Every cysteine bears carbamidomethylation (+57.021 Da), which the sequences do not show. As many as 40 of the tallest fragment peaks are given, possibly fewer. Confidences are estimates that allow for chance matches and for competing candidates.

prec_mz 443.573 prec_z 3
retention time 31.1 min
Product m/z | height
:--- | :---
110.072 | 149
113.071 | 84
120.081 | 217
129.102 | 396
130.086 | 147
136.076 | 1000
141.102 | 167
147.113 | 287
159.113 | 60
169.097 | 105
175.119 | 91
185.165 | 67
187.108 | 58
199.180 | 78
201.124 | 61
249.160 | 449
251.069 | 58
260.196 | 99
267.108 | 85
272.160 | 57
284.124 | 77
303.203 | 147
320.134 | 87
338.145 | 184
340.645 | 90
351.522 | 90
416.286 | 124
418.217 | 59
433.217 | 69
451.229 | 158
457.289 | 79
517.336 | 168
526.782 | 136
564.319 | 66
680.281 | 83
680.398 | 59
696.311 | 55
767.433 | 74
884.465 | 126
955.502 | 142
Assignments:
136.076 Imm-Y
249.160 a2
129.102 y1-H2O
147.113 y1
141.102 int PA-CO
110.072 Imm-H
130.086 y1-NH3
955.502 y8
526.782 y9 2+
884.465 y7
169.097 int PA
260.196 y2
351.522 y9 3+
680.281 int PADMQH
284.124 int PAD
Leading candidate: LYPADMQHLLK, confident
Monoisotopic mass: 1327.6958 Da | Cleavages seen: 5 of 10 | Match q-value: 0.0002 | Order not fixed by the main ion series: L1-Y2, D5-L9
Likely interfering peptide: EHALLSYTLGVK [z=3] - b2 267.108, y3 303.203, b3 338.145, y4 416.286, b4 451.229, y5 517.336, y6 680.398, y7 767.433

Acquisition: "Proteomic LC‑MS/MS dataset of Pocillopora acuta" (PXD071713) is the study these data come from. The sample under study is from Pocillopora acuta. Experimental condition: material: whole larvae (pool of 10); time: planula larva. Proteins were proteolysed with trypsin. Spectra were recorded on Q Exactive HF using HCD fragmentation.